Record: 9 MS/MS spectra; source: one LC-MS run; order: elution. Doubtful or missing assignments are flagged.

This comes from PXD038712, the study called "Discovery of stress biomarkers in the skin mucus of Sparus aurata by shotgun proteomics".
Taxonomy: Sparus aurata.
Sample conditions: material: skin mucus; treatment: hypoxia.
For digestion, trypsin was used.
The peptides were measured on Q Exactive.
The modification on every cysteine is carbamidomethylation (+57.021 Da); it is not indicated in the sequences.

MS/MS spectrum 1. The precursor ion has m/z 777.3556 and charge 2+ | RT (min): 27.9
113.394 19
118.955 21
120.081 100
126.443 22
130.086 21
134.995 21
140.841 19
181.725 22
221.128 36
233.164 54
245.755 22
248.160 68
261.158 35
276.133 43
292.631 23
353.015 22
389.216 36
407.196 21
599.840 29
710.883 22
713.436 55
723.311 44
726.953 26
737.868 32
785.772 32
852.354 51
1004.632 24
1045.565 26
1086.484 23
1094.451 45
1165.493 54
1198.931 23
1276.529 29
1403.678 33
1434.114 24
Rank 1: LFQANQEGSTN[+0.9840]DTK (likely, 80%)
Assignments: 120.08 -> imm(F); 248.16 -> y2+; 1165.49 -> y11+; 233.16 -> a2+; 852.35 -> y8+; 1094.45 -> y10+; 723.31 -> y7+; 276.13 -> int(FQ); 389.22 -> b3+; 261.16 -> b2+; 1276.53 -> y12-NH3+; 130.09 -> y1-NH3+

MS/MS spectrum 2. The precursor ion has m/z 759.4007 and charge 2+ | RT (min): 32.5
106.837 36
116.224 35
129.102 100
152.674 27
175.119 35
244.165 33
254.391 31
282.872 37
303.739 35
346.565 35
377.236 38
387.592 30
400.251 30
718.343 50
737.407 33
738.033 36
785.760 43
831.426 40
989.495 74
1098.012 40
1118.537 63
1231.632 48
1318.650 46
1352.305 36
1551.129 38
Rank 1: KASLEGTLAETQNR (near certain, 99%)
Calculated mass: 1516.7845 Da; Precursor error: +1.5 ppm; Bonds covered: 6 of 13; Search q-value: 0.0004; Specificity: one end was not made by the enzyme
Assignments: 989.50 -> y9+; 1118.54 -> y10+; 718.34 -> y6+; 1318.65 -> y12+; 831.43 -> y7+; 175.12 -> y1+; 400.25 -> b4+

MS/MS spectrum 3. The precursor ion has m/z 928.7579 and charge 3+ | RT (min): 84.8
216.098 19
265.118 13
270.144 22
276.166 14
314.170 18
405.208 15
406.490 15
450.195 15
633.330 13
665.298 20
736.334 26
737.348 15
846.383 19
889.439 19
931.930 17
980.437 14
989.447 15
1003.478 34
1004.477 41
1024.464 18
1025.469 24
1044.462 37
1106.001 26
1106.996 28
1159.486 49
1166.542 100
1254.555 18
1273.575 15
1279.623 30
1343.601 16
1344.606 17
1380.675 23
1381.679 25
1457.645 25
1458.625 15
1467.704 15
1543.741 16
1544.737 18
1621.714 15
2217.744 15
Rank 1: ASQSSLYAN[+0.9840]GIAYNAIDGNHANNFDR (toss-up, 60%); ASQSSLYANGIAYN[+0.9840]AIDGNHANNFDR (long shot, 20%)
The fragments leave the site open.
Assignments (first sequence): 1159.49 -> y10+; 1044.46 -> y9+; 1106.00 -> y20++; 736.33 -> y6+; 1457.65 -> y13+; 665.30 -> y5+; 846.38 -> y15++; 1254.56 -> y11-H2O+; 1024.46 -> y19++; 1344.61 -> y12+ isotope; 1343.60 -> y12+; 737.35 -> b7+; 980.44 -> b10+

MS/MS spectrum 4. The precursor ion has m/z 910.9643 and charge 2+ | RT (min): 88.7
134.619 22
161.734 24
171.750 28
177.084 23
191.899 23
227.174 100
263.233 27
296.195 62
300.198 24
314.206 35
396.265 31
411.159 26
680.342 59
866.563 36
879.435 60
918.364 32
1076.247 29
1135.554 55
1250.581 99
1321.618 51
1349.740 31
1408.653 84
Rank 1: ILSVSAN[+0.9840]GQAAQFTMGPK (very likely, 90%)
Calculated mass: 1819.9138 Da; Precursor error: +0.1 ppm; Bonds covered: 8 of 17; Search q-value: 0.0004
Assignments: 227.17 -> b2+; 1250.58 -> y12+; 1408.65 -> y14+; 296.20 -> b3-H2O+; 879.44 -> y8+; 680.34 -> y6+; 1135.55 -> y11+; 1321.62 -> y13+; 314.21 -> b3+

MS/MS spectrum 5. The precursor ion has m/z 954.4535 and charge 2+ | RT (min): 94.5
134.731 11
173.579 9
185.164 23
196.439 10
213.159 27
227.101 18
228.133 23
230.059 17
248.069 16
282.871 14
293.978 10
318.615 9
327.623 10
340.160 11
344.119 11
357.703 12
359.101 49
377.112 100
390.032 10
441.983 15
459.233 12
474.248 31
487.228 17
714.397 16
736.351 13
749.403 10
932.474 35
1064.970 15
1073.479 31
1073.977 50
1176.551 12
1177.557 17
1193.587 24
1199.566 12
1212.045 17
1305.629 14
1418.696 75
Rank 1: CSELPQNFPVTEEMVK (very likely, 90%)
Calculated mass: 1906.8805 Da; Precursor error: +6.3 ppm; Bonds covered: 7 of 15; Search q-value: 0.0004
Assignments: 377.11 -> b3+; 1418.70 -> y12+; 359.10 -> b3-H2O+; 932.47 -> y8+; 1073.48 -> b9+; 1193.59 -> y10+; 487.23 -> int(PQNF); 1177.56 -> y10-NH3+ isotope; 230.06 -> b2-H2O+; 248.07 -> b2+; 736.35 -> y6+; 1176.55 -> y10-NH3+; 340.16 -> int(PQN)

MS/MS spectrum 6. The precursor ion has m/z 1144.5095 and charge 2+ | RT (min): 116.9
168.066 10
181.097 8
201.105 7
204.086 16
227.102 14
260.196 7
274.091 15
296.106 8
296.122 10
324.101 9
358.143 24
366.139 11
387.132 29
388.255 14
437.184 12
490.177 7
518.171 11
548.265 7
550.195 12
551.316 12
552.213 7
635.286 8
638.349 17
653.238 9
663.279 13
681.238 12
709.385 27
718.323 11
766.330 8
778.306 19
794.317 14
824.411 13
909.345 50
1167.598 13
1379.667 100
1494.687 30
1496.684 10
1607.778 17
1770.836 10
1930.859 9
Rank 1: MPECYLDPDTELDASYGALK (likely, 75%)
Assignments: 1379.67 -> y13+; 909.35 -> b7+; 1494.69 -> y14+; 387.13 -> int(PEC); 709.39 -> y7+; 358.14 -> b3+; 778.31 -> int(PECYLD); 638.35 -> y6+; 1607.78 -> y15+; 227.10 -> int(PE); 388.26 -> y4+; 794.32 -> b6+; 824.41 -> y8+; 663.28 -> int(PECYL); 1167.60 -> y11+; 551.32 -> y5+; 550.20 -> int(PECY); 681.24 -> b5+; 437.18 -> int(CYL); 518.17 -> b4+; 1770.84 -> y16+; 653.24 -> a5+; 324.10 -> int(CY); 1930.86 -> y17+; 296.11 -> int(CY-CO); 552.21 -> int(CYLD); 260.20 -> y2+; 201.11 -> a2+; 490.18 -> a4+

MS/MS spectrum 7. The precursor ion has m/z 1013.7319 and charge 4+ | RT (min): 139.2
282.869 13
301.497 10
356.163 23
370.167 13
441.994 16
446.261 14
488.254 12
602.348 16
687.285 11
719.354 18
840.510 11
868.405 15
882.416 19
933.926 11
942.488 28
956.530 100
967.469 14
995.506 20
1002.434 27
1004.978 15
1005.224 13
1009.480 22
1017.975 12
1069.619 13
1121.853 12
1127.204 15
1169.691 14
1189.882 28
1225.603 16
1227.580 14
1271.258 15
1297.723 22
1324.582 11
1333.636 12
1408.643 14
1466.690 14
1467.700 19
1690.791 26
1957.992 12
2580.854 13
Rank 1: QLMLSVSQEDHSGSASFACVLLSHGDEGIIYGTDGLEK as its M+1 isotope (toss-up, 55%)
Assignments: 1690.79 -> y16+; 356.16 -> b3-NH3+; 995.51 -> y9+; 882.42 -> y8+; 1467.70 -> y14+ isotope; 719.35 -> y7+; 1127.20 -> y32+++; 446.26 -> y4+; 1466.69 -> y14+

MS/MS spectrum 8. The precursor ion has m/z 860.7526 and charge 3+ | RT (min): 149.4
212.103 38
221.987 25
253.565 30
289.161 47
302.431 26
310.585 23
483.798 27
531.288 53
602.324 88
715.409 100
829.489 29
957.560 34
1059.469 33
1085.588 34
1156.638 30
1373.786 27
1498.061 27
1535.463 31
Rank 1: PNM[+15.9949]SDLGQSLYAMAEQLIALENR (likely, 70%); PNMSDLGQSLYAM[+15.9949]AEQLIALENR (long shot, 15%)
The fragments leave the site open.
Assignments (first sequence): 715.41 -> y6+; 602.32 -> y5+; 531.29 -> y4+; 289.16 -> y2+; 212.10 -> b2+; 1085.59 -> y9+; 1059.47 -> b10+; 1156.64 -> y10+

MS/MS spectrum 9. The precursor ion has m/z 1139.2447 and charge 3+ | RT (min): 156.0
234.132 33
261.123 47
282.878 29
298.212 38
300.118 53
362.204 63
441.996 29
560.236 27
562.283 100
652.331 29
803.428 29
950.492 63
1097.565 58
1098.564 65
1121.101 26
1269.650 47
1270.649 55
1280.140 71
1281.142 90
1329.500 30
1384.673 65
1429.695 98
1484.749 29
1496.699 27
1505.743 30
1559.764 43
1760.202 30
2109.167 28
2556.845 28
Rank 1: LLAPYPSDPALATLVDSWVDTAFFQLAEGSAK plus a sodium ion in place of a proton (+21.982 Da), site not determined (toss-up, 40%)
Assignments: 562.28 -> y6+; 1429.70 -> y27++; 1280.14 -> y24++; 1098.56 -> y10+ isotope; 1384.67 -> y13+; 950.49 -> y9+; 362.20 -> y4+; 1097.57 -> y10+; 1270.65 -> y12+ isotope; 300.12 -> int(PSD); 261.12 -> int(PY); 1269.65 -> y12+; 1559.76 -> y29++; 298.21 -> b3+; 803.43 -> y8+; 560.24 -> int(PYPSD)